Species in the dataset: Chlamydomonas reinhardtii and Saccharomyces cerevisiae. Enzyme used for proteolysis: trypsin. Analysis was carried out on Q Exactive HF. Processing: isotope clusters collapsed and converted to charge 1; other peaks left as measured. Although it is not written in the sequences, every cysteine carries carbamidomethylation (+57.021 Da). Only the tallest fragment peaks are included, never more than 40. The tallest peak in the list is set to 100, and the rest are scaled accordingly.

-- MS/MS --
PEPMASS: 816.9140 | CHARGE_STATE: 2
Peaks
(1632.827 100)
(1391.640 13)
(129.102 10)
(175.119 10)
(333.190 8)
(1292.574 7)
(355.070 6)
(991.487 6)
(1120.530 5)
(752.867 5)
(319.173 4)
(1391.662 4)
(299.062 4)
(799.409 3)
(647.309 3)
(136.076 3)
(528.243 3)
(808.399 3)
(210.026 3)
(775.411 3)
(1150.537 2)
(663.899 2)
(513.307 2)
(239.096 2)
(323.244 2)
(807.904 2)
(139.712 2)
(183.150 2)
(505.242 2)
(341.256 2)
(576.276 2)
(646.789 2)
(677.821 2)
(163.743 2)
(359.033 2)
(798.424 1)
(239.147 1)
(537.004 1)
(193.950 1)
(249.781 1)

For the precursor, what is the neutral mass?
1631.813 Da, i.e. (m/z − 1.00728) × 2.

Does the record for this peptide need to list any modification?
No, nothing to report.

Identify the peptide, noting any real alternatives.
1. KLVGDESEKAAGDASR, 99%

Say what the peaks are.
[(175.119, "y1"), (323.244, "b3-H2O"), (333.190, "y3"), (341.256, "b3"), (505.242, "y5"), (513.307, "b5"), (576.276, "y6"), (646.789, "y13^2"), (647.309, "y7"), (677.821, "b14-NH3^2"), (752.867, "y15^2"), (775.411, "y8"), (807.904, "p-H2O^2"), (808.399, "p-NH3^2"), (991.487, "y10"), (1120.530, "y11"), (1292.574, "y13"), (1391.640, "y14"), (1632.827, "p")]

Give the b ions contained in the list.
b3 and b5.

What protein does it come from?
1,3-beta-glucan synthase component FKS1 (FKS1, P38631, Saccharomyces cerevisiae), residues 1539 to 1554.

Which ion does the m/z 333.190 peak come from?
The peak at m/z 333.190 comes from y3, that is, the last 3 residues (ASR), charge 1+.